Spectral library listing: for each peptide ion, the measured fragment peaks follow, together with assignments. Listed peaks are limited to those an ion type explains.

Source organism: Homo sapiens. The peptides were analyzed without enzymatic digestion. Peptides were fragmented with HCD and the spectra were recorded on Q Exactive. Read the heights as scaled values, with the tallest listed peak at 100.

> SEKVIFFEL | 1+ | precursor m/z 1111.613
x 84.081; rel_int 27; annotation immonium K-NH3 | x 86.097; rel_int 11; annotation immonium L/I | x 341.254; rel_int 10; annotation int. KVI | x 345.176; rel_int 27; annotation b3 | x 426.235; rel_int 28; annotation b4-H2O
x 444.245; rel_int 100; annotation b4 | x 488.324; rel_int 14; annotation int. KVIF | x 529.336; rel_int 18; annotation a5 | x 557.329; rel_int 99; annotation b5 | x 676.406; rel_int 12; annotation a6
x 704.397; rel_int 60; annotation b6 | x 851.465; rel_int 46; annotation b7 | x 980.510; rel_int 38; annotation b8
P(correct): 0.90